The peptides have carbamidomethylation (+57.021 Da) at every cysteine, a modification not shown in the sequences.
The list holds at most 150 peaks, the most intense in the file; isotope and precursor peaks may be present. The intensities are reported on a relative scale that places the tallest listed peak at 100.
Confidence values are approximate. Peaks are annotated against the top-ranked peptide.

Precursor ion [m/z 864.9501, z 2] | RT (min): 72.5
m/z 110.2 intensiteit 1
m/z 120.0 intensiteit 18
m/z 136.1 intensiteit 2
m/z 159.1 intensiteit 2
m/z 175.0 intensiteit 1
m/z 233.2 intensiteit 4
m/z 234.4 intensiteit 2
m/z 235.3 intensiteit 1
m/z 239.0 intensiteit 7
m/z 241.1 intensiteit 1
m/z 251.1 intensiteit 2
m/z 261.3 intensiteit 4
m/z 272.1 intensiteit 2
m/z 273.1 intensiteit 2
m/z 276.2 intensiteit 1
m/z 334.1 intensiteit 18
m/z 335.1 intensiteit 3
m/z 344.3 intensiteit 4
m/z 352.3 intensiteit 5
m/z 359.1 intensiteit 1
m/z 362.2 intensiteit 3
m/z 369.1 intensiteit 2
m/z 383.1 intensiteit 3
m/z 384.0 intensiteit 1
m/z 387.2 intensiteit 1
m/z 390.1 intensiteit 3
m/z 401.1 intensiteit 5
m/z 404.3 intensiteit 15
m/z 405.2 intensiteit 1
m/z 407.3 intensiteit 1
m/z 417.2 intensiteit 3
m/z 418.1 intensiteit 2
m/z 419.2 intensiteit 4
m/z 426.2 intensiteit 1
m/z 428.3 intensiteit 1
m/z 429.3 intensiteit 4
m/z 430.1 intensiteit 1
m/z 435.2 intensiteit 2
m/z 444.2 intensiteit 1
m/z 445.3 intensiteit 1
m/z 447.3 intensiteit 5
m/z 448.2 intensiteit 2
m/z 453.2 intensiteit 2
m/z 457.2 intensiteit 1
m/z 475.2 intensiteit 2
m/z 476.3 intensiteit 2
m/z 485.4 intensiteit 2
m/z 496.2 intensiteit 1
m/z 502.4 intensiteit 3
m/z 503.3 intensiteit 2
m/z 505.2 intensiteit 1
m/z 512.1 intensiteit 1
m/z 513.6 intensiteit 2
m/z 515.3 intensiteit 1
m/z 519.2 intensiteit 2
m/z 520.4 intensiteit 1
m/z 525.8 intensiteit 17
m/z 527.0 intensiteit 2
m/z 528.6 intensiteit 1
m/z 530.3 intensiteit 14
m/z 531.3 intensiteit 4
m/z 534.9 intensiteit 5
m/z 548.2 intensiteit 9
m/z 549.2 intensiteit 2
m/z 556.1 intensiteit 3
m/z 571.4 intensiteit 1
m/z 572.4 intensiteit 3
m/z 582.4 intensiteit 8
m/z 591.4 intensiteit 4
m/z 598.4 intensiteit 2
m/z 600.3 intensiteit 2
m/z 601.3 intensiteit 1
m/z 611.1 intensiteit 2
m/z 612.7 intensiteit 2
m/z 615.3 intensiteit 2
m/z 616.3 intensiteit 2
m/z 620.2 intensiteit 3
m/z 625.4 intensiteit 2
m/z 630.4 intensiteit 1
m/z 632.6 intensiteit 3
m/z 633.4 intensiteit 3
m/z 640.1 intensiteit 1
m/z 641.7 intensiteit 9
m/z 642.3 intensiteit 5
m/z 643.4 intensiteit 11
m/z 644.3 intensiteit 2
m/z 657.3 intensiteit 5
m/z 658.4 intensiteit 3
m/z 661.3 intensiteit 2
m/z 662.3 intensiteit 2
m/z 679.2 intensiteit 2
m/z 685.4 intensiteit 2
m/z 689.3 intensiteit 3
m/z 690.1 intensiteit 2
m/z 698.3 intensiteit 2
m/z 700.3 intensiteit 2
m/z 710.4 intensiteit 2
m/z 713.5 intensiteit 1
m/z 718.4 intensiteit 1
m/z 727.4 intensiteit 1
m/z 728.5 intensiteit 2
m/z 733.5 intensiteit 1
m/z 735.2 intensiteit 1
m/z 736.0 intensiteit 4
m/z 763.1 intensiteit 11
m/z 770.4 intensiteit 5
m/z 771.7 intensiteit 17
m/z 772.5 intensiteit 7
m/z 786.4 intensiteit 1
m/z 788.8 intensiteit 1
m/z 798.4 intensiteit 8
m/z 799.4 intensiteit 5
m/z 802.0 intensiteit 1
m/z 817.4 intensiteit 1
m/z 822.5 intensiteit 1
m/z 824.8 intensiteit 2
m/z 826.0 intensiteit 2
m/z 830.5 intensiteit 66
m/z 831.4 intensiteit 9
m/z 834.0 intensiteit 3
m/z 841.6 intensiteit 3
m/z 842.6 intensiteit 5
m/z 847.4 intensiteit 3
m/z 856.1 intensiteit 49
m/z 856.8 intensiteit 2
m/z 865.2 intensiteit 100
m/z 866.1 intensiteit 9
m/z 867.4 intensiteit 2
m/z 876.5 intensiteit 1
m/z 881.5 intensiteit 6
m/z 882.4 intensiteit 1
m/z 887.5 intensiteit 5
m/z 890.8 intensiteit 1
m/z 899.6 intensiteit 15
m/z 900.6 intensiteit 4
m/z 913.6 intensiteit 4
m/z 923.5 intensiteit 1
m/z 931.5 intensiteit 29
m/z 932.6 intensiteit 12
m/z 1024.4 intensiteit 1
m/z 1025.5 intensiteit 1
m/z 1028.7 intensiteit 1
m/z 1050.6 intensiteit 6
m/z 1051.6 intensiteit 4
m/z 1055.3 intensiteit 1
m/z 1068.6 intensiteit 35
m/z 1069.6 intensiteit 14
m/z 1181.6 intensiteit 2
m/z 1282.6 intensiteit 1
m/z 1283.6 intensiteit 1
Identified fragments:
Imm-F	120.0
a2	159.1
y2	276.2
b3	334.1
y3	404.3
y3 13C	405.2
a4	419.2
b4-H2O	429.3
b4-H2O 13C	430.1
b4	447.3
b4 13C	448.2
y9-H2O++	525.8
b5-H2O	530.3
y9++	534.9
b5	548.2
b5 13C	549.2
y10-H2O++	582.4
a6	633.4
y11++	642.3
b6-H2O	643.4
b6-H2O 13C	644.3
y13-H2O++	763.1
b7	798.4
b7 13C	799.4
y7	830.5
y7 13C	831.4
precursor-H2O++	856.1
b8-H2O	881.5
b8-H2O 13C	882.4
b8	899.6
b8 13C	900.6
y8-H2O	913.6
y8	931.5
y8 13C	932.6
y9-H2O	1050.6
y9	1068.6
y9 13C	1069.6
y10	1181.6
Sequence: ADFITLHTPLTDQTR - 99%
Calculated mass: 1727.8842 Da; Share of listed intensity explained: 53%; Cleavages seen: 8 of 14; Precursor neutral mass: 1727.886 Da

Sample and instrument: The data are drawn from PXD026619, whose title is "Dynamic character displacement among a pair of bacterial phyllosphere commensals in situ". Species in the dataset: Rhizobium sp. Leaf68 and Sphingomonas sp. Leaf257. The proteins had been digested by trypsin. Peptides were fragmented with HCD and the spectra were recorded on Orbitrap Fusion. Expect fragment mass errors of up to 0.5 m/z.